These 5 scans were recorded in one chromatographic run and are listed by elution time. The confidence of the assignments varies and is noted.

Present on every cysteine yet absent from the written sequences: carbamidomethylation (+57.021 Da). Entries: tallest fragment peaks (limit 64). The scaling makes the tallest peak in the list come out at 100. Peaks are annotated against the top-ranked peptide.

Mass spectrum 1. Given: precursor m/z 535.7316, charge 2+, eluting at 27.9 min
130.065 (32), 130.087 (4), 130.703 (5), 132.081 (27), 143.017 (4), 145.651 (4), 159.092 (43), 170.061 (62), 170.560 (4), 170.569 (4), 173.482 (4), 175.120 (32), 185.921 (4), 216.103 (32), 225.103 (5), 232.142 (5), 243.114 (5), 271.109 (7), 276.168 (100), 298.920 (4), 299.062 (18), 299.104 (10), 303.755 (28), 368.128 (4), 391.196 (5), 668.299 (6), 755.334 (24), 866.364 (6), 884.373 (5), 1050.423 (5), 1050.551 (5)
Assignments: y1 +R at 175.120 | y2 +T at 276.168 | y3 +N[Deamidated] at 391.196 | y5 +NY at 668.299 | y6 +S at 755.334 | y7 +E at 884.373 | y7-H2O at 866.364 | imm W at 159.092
First choice: WESNYN[Deamidated]TR - 99%
Mods: deamidation on N6 | Bond coverage: 6 of 7

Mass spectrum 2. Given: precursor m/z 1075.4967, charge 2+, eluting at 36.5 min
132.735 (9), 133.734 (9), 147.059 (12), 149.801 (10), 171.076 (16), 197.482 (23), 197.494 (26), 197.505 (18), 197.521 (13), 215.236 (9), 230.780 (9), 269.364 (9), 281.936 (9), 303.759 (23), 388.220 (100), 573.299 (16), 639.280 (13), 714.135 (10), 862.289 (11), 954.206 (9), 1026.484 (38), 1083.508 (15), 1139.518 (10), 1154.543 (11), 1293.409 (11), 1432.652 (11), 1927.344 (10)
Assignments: y4 at 388.220 | y6 +GQ at 573.299 | y11 at 1026.484 | y12 +G at 1083.508 | y13 +A at 1154.543
First choice: GEP[Oxidation]GPP[Oxidation]GPAGFAGPP[Oxidation]GADGQP[Oxidation]GAK - 30%

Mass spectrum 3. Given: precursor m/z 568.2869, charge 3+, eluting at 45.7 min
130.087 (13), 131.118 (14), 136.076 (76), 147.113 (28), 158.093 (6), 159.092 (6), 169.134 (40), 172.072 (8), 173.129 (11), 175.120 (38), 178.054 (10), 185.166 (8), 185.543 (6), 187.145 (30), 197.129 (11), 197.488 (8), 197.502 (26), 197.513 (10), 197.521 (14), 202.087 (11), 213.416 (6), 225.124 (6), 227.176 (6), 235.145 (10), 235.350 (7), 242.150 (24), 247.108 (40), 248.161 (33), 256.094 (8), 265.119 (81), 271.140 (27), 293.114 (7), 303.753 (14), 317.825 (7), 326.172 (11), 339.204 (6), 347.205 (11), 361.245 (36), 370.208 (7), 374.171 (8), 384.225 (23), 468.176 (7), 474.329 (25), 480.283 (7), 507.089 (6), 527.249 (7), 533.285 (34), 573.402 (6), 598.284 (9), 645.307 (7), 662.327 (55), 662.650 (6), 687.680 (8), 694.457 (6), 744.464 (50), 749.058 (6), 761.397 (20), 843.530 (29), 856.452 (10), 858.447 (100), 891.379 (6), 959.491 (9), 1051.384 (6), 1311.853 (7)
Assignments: y1 +R at 175.120 | y3 +TA at 347.205 | y4 +W at 533.285 | y5 +E at 662.327 | y6 +V at 761.397 | y7 +P at 858.447 | y8 +T at 959.491 | b2 +LQ at 242.150 | y1-NH3 at 158.093 | y5-NH3 at 645.307 | b2-NH3 at 225.124 | b3-NH3 at 326.172 | b5-H2O at 527.249 | b6-H2O at 598.284 | imm W at 159.092
First choice: LQTN[Deamidated]SAQTPVEWTAR - 85%
Mods: deamidation on N4 | Bond coverage: 8 of 14

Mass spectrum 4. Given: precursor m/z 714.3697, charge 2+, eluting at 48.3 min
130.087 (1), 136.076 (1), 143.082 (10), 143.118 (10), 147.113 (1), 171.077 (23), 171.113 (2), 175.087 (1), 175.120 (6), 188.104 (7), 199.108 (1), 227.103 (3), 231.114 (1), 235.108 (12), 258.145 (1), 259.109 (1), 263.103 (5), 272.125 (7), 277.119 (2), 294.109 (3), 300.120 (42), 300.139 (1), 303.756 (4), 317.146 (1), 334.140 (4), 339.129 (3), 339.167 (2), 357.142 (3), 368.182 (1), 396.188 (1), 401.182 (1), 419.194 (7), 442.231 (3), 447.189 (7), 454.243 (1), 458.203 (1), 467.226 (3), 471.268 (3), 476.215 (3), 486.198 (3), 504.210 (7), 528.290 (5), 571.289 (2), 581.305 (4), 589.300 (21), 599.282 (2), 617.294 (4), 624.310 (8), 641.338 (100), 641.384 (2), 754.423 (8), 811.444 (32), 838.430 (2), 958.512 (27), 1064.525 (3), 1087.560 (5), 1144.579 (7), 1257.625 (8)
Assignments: y1 +R at 175.120 | y5 at 471.268 | y6 +G at 528.290 | y7 +P[Oxidation] at 641.338 | y8 +L at 754.423 | y9 +G at 811.444 | y10 +F at 958.512 | y11 +E at 1087.560 | y12 +G at 1144.579 | y13 +P[Oxidation] at 1257.625 | b2 +GL at 171.113 | b6 at 617.294 | y5-NH3 at 454.243 | y7-NH3 at 624.310 | b6-H2O at 599.282 | a2 at 143.118 | a6 at 589.300 | int. P[Oxidation]G-CO at 143.082 | int. P[Oxidation]G at 171.077 | int. EF-H2O at 259.109 | int. EF at 277.119 | int. P[Oxidation]GE at 300.120 | int. GEF at 334.140 | int. P[Oxidation]GPA at 339.167 | int. P[Oxidation]GPAG at 396.188 | int. P[Oxidation]GEF at 447.189 | int. P[Oxidation]GPAGA at 467.226 | int. P[Oxidation]GEFG at 504.210
First choice: GLP[Oxidation]GEFGLP[Oxidation]GPAGAR - 90%
Mods: oxidation on P3 and oxidation on P9 | Bond coverage: 10 of 14

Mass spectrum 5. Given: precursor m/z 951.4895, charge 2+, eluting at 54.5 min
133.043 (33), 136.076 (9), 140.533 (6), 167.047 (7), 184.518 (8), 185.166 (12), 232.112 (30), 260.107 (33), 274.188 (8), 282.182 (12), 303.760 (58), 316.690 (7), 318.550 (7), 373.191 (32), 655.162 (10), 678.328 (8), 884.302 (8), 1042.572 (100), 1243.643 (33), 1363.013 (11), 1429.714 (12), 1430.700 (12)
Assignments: y9 at 1042.572 | y11 +SN at 1243.643 | y13 +AD at 1429.714 | b3 +LVC at 373.191 | a2 at 185.166 | int. VC-CO at 232.112 | int. VC at 260.107 | imm C(cam) at 133.043
First choice: LVCVADSNPPATITWTR as its M+1 isotope - 90%
Mods: only the fixed ones | Bond coverage: 4 of 16

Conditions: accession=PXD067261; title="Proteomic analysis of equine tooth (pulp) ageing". Sample from Equus caballus. Sample conditions: material: dental pulp of cheek tooth; extract: guanidine hydrochloride extract. Proteolysis: trypsin. Instrument of acquisition: Q Exactive HF.